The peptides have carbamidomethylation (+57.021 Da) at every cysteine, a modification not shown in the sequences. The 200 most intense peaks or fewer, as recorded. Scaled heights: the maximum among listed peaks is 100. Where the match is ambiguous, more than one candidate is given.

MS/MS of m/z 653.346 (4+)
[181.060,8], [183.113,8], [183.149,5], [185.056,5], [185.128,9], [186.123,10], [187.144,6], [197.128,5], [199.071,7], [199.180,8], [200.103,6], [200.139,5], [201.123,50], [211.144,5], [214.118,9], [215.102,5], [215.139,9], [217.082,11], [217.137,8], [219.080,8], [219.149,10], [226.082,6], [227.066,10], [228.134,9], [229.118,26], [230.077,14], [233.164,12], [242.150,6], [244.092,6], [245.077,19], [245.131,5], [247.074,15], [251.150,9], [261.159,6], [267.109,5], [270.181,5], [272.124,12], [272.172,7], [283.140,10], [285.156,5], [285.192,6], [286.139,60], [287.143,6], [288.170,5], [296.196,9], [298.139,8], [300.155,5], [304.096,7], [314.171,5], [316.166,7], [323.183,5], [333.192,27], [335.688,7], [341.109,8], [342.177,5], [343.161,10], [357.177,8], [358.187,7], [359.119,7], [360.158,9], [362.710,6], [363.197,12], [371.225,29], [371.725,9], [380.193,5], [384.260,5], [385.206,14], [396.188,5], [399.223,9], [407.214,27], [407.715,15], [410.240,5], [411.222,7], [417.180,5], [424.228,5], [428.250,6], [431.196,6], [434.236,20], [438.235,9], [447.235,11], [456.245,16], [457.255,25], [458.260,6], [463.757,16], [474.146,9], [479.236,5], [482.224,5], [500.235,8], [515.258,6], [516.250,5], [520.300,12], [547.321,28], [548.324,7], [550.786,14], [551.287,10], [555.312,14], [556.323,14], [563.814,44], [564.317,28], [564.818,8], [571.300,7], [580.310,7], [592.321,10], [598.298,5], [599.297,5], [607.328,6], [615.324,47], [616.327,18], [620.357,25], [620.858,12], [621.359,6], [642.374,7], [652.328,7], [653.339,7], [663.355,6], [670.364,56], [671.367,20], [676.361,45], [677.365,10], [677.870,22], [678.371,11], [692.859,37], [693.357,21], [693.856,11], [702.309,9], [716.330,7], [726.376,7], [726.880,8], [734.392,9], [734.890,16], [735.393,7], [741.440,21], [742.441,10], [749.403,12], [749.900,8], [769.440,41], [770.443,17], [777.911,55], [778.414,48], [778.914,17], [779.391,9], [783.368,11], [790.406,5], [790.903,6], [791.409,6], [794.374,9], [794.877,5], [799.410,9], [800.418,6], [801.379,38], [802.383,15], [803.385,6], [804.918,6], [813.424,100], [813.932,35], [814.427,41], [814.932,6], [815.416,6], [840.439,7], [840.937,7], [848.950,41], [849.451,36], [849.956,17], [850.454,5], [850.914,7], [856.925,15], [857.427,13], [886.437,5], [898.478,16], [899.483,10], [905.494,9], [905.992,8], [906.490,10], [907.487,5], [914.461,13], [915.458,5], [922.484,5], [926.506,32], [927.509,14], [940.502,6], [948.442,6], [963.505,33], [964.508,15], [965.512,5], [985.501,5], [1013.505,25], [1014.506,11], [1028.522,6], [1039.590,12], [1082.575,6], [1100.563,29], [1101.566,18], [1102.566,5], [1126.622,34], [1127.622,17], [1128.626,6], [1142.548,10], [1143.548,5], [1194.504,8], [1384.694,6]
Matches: {"VADLGVDMLAAGIGNIHGKYPANWK": "very high, 99%"}
Modified residues: none; Formula: C118H184N32O33S; Explained intensity: 43%; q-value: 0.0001; Protein match: Fructose-1,6-bisphosphate aldolase, class II (fba, C7G5D8); Location: 161-185; Measured neutral mass: 2609.355 Da; Order taken from the database: V1-D3, D7-M8, G14-N15, K19-Y20, P21-A22, W24-K25
Identified fragments: int. AAG at 200.103; int. GIG at 228.134; int. AGI at 242.150; int. LGV at 270.181; int. GVD at 272.124; int. PAN at 283.140; int. IGN at 285.156; b3+ at 286.139; b3+ 13C at 287.143; int. ADL at 300.155; y2-NH3+ at 316.166; int. HGK at 323.183; y2+ at 333.192; int. GIGN at 342.177; int. ADLG at 357.177; int. DML at 360.158; int. DLGV at 385.206; b4+ at 399.223; a5+ at 428.250; int. DMLA at 431.196; b5-H2O+ at 438.235; y3+ at 447.235; b5+ at 456.245; y9++ at 550.786; y9++ 13C at 551.287; b6+ at 555.312; y5-NH3+ at 598.298; y10++ at 607.328; y5+ at 615.324; y5+ 13C at 616.327; prec++++ at 653.339; y12++ at 692.859; y12++ 13C at 693.357; y12++ 13C2 at 693.856; y13++ at 749.403; y13++ 13C at 749.900; y14++ at 777.911; y14++ 13C at 778.414; y14++ 13C2 at 778.914; b8-H2O+ at 783.368; b8+ at 801.379; b8+ 13C at 802.383; b8+ 13C2 at 803.385; y15-NH3++ at 804.918; y15++ at 813.424; y15++ 13C at 813.932; y15++ 13C2 at 814.427; y15++ 13C3 at 814.932; b17-H2O++ at 815.416; y16-NH3++ at 840.439; y16-NH3++ 13C at 840.937; y16++ at 848.950; y16++ 13C at 849.451; y16++ 13C2 at 849.956; y16++ 13C3 at 850.454; y17++ at 905.494; y17++ 13C at 905.992; y7+ at 906.490; y7+ 13C at 907.487; b9+ at 914.461; b9+ 13C at 915.458; y8+ at 963.505; y8+ 13C at 964.508; y8+ 13C2 at 965.512; b10+ at 985.501; y19++ at 1028.522; y9+ at 1100.563; y9+ 13C at 1101.566; y9+ 13C2 at 1102.566

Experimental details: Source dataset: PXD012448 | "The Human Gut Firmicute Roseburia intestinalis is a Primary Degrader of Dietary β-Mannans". The origin of the sample is Roseburia intestinalis L1-82. Digestion enzyme: trypsin. Fragmentation: HCD; instrument: Q Exactive.